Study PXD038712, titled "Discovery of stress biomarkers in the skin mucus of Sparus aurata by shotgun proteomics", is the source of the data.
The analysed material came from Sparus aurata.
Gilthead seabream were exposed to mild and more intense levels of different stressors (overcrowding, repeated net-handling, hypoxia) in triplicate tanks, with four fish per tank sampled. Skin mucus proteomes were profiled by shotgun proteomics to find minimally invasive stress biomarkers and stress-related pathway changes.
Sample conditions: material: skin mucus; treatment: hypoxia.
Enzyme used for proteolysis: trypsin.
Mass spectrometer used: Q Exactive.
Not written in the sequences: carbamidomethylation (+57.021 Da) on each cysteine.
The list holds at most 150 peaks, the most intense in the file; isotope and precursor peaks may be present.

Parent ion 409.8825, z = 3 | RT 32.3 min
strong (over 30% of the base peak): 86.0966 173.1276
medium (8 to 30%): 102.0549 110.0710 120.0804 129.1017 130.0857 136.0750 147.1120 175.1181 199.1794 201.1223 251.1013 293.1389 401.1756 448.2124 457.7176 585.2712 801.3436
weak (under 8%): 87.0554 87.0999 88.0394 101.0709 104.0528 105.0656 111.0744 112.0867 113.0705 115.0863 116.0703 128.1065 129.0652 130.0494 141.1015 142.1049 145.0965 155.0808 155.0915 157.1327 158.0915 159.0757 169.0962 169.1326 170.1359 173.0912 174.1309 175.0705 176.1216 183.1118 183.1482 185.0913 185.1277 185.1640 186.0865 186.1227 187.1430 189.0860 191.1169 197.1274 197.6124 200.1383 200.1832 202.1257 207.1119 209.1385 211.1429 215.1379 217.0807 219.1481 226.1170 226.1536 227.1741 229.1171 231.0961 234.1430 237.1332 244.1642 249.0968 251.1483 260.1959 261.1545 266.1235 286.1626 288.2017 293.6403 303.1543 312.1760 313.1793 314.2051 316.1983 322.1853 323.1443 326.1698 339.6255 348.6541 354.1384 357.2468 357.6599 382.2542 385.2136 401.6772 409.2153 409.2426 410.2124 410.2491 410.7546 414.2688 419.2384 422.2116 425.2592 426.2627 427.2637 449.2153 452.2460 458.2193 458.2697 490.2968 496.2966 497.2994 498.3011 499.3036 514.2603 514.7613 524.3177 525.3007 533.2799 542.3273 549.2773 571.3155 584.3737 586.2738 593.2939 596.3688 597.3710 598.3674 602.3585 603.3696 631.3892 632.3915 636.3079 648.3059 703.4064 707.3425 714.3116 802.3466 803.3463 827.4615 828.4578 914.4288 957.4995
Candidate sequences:
1) SIIISEHGTDR [99%]
Explained intensity: 50% | Cleavages seen: 7 of 10 | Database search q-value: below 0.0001 | Organism: Sparus aurata | Observed mass: 1226.626 Da
Peak assignments: 175.12 = y_1, 448.21 = y_4, 585.27 = y_5, 293.14 = y_5(2+), 714.31 = y_6, 357.66 = y_6(2+), 801.34 = y_7, 401.18 = y_7(2+), 914.43 = y_8, 457.72 = y_8(2+), 514.26 = y_9(2+), 201.12 = b_2, 314.21 = b_3, 158.09 = y_1-NH3, 348.65 = y_6-H2O(2+), 183.11 = b_2-H2O, 173.13 = a_2, 159.08 = internal GT, 189.09 = internal SE-CO, 199.18 = internal II-CO, 217.08 = internal SE, 227.17 = internal II, 354.14 = internal SEH, 86.10 = immonium L/I, 88.04 = immonium D, 102.05 = immonium E, 110.07 = immonium H, 112.09 = immonium R-NH3, 87.10 = immonium L/I 13C, 111.07 = immonium H 13C, 174.13 = a_2 13C, 176.12 = y_1 13C, 200.18 = internal II-CO 13C, 202.13 = b_2 13C, 293.64 = y_5(2+) 13C, 401.68 = y_7(2+) 13C, 449.22 = y_4 13C, 458.22 = y_8(2+) 13C, 514.76 = y_9(2+) 13C, 586.27 = y_5 13C, 802.35 = y_7 13C, 803.35 = y_7 13C2